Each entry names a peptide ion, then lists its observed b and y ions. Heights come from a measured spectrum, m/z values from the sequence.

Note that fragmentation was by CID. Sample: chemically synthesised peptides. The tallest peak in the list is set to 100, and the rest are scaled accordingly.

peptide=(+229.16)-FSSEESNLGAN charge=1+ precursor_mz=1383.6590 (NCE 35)
464.271 3 b2
551.303 4 b3
680.345 18 b4
809.388 34 b5
896.420 18 b6
1010.463 60 b7
1123.547 95 b8
1180.568 52 b9
1251.605 100 b10

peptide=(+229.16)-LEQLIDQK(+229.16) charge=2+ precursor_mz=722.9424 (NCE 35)
343.254 39 b1
472.297 63 b2
487.298 10 y6^2
504.334 4 y2
551.819 4 y7^2
600.355 100 b3
619.361 41 y3
713.440 18 b4
732.445 20 y4
845.529 22 y5
973.588 33 y6
1102.631 22 y7

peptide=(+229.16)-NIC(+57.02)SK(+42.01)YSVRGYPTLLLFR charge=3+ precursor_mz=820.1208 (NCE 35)
322.187 4 y2
331.223 2 y5^2
344.213 15 b1
381.747 1 y6^2
430.274 9 y7^2
435.271 6 y3
437.736 1 b5^2
457.297 8 b2
511.805 2 y8^2
519.268 5 b6^2
540.316 2 y9^2
548.355 5 y4
562.784 2 b7^2
612.318 1 b8^2
617.328 16 b3
618.367 10 y10^2
661.440 8 y5
667.901 8 y11^2
690.369 35 b9^2
704.360 11 b4
711.417 6 y12^2
718.880 11 b10^2
762.487 12 y6
792.948 45 y13^2
800.411 46 b11^2
848.938 4 b12^2
859.540 44 y7
874.465 26 b5
878.001 22 y14^2
899.461 39 b13^2
921.517 21 y15^2
956.003 84 b14^2
1001.533 45 y16^2
1012.545 100 b15^2
1022.603 13 y8
1037.529 19 b6
1058.075 42 y17^2
1069.088 73 b16^2
1079.625 39 y9
1124.561 7 b7
1142.622 53 b17^2
1223.629 5 b8
1379.730 1 b9
1421.826 2 y12
1436.752 1 b10
1584.890 1 y13
1599.815 3 b11

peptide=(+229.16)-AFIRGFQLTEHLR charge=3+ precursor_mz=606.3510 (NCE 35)
175.119 6 y1
288.203 4 y2
301.207 6 b1
328.180 2 y5^2
359.234 15 b4^2
384.722 1 y6^2
387.745 2 b5^2
425.262 37 y3
448.276 8 b2
448.751 3 y7^2
461.279 2 b6^2
522.285 2 y8^2
525.308 9 b7^2
550.796 3 y9^2
554.305 17 y4
561.360 15 b3
581.850 10 b8^2
628.847 3 y10^2
632.374 10 b9^2
655.352 15 y5
685.389 2 y11^2
696.896 100 b10^2
717.461 1 b4
758.923 15 y12^2
765.425 90 b11^2
768.436 16 y6
774.482 5 b5
821.967 45 b12^2
896.495 4 y7
1043.563 2 y8
1100.585 8 y9
1392.784 4 b10